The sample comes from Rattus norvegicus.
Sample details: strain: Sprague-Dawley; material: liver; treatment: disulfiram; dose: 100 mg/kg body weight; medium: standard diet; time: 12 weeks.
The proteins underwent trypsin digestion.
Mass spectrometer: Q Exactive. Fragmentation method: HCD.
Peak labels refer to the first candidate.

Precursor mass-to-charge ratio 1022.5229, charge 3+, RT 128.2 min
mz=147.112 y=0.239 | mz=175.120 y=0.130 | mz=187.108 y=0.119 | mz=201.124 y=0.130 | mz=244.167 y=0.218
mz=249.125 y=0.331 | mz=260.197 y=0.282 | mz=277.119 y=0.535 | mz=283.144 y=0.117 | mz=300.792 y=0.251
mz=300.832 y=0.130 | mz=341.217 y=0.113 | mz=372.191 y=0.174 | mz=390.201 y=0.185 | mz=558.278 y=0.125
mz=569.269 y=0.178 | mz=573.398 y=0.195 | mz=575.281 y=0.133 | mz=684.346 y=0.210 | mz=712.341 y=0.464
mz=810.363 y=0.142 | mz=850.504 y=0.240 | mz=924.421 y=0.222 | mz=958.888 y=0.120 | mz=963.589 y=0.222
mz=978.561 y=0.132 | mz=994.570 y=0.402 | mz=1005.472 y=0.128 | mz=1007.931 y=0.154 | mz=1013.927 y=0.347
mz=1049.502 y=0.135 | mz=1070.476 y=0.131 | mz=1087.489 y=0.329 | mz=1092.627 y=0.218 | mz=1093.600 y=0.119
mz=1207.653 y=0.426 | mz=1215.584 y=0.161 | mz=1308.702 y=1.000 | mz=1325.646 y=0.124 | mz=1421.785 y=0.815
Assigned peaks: 147.11 is y1 | 260.20 is y2 | 573.40 is y5 | 850.50 is y7 | 963.59 is y8 | 1092.63 is y9 | 1207.65 is y10 | 1308.70 is y11 | 1421.79 is y12 | 277.12 is b2 | 390.20 is b3 | 575.28 is b5 | 712.34 is b6 | 924.42 is b8 | 1087.49 is b9 | 1215.58 is b10 | 372.19 is b3-H2O | 249.13 is a2 | 684.35 is a6 | 187.11 is int. SV | 201.12 is int. SL
Candidates, best first:
- EFIANHPDYKQDSVITDEINYSLILK - confident, 99%
Source protein: Glutamate--cysteine ligase catalytic subunit (Gclc, P19468)
Species: Rattus norvegicus
Stretches of unproven order: E1-F2, A4-N5, P7-D8, Q11-V14, N20-Y21, S22-I24